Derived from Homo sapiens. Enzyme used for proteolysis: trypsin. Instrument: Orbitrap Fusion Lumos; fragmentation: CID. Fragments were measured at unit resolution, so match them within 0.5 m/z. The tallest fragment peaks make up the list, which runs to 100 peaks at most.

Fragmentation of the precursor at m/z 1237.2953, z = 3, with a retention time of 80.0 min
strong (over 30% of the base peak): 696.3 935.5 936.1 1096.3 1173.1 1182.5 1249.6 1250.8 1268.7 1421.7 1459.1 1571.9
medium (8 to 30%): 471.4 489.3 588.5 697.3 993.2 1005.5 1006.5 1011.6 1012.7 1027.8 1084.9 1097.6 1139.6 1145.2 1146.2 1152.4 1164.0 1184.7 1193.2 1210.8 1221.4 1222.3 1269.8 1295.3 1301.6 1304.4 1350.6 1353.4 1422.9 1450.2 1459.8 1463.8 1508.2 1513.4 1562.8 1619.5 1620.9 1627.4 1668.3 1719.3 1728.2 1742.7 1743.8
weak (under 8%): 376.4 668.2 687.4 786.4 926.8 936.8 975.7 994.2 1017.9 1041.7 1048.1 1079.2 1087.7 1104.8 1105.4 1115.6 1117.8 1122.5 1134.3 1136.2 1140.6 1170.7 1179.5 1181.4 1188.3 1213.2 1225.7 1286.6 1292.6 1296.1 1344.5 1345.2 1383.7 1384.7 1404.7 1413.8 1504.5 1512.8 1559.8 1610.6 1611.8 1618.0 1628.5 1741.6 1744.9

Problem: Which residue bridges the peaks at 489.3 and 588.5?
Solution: Between the peaks lies a gap of 99.2, matching valine (V), for which the residue mass is 99.1.

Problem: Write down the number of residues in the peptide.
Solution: The peptide is 26 residues long.

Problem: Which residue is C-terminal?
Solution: Lysine [K].

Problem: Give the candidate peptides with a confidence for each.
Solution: [TMT6plex]-IQPQPPDEDGDHS[Phospho]DK[TMT6plex]EDEQPQVVVLK[TMT6plex]
Confidence in the match: 90%

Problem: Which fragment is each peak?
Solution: 376.4 [y1] | 471.4 [b2 or y2-H2O] | 489.3 [y2] | 588.5 [y3] | 687.4 [y4] | 696.3 [b4] | 697.3 [b4 isotope] | 786.4 [y5] | 935.5 [y12 2+] | 993.2 [y13 2+] | 1005.5 [b7] | 1006.5 [b7 isotope] | 1011.6 [y7] | 1012.7 [y7 isotope] | 1027.8 [y14-H3PO4 2+] | 1096.3 [y15-H3PO4 2+] | 1139.6 [y8] | 1140.6 [y8 isotope] | 1145.2 [y15 2+] | 1164.0 [b16 2+] | 1221.4 [b17 2+] | 1249.6 [b9] | 1268.7 [y9] | 1269.8 [y9 isotope] | 1301.6 [b19-H3PO4 2+] | 1304.4 [y19-H3PO4 2+] | 1353.4 [y19 2+] | 1383.7 [y10] | 1413.8 [b21-H3PO4 2+] | 1421.7 [b11] | 1450.2 [y21-H2O 2+] | 1459.1 [y21 2+] | 1508.2 [y22 2+] | 1571.9 [y23 2+] | 1668.3 [b25 2+] | 1742.7 [b14-H3PO4] | 1743.8 [b14-H3PO4 isotope]

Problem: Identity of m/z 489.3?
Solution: The m/z 489.3 peak is y2, meaning the last 2 residues (LK), charge 1+.

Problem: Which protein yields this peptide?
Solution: Uncharacterized protein KIAA1143 (KIAA1143, Q96AT1), residues 38 to 63.

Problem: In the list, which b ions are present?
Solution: b4, b7, b9, b11, b16, b17 and b25.

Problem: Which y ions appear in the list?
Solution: y1, y2, y3, y4, y5, y7, y8, y9, y10, y12, y13, y15, y19, y21, y22 and y23.